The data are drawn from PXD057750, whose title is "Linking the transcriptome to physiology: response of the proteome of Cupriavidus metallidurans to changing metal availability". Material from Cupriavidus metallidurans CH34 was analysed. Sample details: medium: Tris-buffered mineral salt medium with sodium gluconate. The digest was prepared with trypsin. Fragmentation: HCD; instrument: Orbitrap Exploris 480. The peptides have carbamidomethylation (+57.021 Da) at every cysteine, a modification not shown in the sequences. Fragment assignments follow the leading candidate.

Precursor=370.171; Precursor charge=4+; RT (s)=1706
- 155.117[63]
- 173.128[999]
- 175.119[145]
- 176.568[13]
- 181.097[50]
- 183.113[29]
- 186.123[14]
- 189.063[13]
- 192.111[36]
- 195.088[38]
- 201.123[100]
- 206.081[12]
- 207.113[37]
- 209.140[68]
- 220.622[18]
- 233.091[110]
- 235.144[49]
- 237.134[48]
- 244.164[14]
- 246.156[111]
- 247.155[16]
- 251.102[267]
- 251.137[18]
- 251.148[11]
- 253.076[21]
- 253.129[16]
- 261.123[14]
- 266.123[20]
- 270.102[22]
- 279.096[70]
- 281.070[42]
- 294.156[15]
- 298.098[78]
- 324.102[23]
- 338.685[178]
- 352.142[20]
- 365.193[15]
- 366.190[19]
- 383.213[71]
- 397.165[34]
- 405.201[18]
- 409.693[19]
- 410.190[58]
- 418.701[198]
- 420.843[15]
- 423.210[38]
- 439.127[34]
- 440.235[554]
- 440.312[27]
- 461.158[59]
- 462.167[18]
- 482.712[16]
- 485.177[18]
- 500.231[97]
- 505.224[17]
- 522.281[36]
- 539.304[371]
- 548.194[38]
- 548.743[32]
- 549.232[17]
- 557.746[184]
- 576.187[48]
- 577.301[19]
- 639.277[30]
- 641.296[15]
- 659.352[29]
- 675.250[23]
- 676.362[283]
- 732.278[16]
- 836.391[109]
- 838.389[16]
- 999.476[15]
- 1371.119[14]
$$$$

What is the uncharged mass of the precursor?
1476.655 Da, which is the difference m/z − 1.00728 multiplied by 4.

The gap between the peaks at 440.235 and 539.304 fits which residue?
The separation is 99.069, consistent with valine (V) at residue mass 99.068.

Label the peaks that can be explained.
175.119: y1, 246.156: y2, 383.213: y3, 192.111: y3++, 440.235: y4, 220.622: y4++, 539.304: y5, 676.362: y6, 338.685: y6++, 836.391: y7, 418.701: y7++, 500.231: y8++, 557.746: y9++, 639.277: y10++, 201.123: b2, 366.190: y3-NH3, 423.210: y4-NH3, 522.281: y5-NH3, 410.190: y7-NH3++, 548.743: y9-H2O++, 549.232: y9-NH3++, 183.113: b2-H2O, 173.128: a2, 195.088: internal GH, 209.140: internal HV-CO, 237.134: internal HV, 251.102: internal YD-CO, 266.123: internal GHA, 270.102: internal CH-CO, 279.096: internal YD, 294.156: internal HVG, 298.098: internal CH, 324.102: internal YC, 365.193: internal VGHA, 397.165: internal CHV, 439.127: internal DYC, 461.158: internal YCH, 576.187: internal DYCH

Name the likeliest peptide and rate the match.
TVYDYCHVGHAR [99%]